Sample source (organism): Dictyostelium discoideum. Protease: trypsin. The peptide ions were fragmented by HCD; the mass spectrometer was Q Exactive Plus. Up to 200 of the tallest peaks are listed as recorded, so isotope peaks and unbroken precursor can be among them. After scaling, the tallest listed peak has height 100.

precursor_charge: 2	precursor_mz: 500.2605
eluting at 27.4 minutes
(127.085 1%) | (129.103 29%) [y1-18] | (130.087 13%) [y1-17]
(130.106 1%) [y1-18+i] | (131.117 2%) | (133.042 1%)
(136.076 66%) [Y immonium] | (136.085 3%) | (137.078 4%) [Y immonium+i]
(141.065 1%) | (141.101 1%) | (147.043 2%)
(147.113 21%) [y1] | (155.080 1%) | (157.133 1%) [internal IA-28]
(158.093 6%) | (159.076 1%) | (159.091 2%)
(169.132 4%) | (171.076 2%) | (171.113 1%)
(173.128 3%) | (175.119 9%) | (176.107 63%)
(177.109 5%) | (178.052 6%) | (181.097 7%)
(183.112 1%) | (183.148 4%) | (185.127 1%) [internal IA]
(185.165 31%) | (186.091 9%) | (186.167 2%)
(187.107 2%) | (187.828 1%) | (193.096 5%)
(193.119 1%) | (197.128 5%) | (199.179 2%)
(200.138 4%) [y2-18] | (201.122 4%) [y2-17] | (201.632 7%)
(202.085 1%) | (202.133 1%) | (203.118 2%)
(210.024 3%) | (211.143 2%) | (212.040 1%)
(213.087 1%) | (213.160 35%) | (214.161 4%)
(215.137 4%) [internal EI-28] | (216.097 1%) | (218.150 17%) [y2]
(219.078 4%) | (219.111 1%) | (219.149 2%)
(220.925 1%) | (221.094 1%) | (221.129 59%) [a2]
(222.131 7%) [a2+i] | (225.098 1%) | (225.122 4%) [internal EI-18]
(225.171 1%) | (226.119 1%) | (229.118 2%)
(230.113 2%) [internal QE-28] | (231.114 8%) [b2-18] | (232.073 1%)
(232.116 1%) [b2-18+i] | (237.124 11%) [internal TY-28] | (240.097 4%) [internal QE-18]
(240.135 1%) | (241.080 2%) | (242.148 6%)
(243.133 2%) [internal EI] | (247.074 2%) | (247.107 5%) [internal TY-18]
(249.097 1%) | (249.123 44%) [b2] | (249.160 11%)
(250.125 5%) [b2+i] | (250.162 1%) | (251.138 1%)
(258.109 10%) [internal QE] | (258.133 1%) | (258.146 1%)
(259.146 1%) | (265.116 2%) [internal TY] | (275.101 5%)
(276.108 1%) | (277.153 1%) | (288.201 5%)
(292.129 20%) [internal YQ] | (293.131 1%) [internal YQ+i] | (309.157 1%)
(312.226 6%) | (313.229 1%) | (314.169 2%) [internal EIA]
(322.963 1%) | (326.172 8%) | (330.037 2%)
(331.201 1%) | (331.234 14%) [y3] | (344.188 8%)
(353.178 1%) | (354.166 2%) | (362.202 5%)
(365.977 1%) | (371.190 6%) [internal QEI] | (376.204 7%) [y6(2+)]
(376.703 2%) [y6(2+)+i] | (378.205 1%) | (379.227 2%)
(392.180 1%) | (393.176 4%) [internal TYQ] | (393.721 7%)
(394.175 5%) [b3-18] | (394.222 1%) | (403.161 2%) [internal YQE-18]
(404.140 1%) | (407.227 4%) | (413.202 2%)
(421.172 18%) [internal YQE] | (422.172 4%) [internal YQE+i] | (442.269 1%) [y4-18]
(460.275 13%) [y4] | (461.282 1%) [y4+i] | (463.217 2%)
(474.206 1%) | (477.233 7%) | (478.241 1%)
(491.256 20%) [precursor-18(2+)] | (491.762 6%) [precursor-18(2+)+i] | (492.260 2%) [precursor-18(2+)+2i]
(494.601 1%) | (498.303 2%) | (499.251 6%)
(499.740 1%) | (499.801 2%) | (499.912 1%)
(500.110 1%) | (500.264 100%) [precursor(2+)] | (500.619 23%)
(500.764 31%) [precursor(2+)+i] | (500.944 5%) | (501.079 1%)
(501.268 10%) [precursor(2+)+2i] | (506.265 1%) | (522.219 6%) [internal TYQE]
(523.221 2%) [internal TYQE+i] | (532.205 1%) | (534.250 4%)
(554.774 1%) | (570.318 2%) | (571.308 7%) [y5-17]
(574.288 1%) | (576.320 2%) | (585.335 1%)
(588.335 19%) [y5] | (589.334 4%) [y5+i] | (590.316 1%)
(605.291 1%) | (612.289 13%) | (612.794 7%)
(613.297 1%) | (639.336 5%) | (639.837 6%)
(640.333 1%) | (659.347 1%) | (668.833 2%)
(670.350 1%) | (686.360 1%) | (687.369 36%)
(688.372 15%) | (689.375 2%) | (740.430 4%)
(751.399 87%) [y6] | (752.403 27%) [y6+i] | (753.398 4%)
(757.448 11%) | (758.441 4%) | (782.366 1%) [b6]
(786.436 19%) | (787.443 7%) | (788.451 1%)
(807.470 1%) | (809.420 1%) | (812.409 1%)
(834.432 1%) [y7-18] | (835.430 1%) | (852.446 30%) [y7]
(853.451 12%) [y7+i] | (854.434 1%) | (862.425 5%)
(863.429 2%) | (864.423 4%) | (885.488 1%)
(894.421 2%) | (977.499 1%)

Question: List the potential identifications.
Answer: FTYQEIAK (very strong)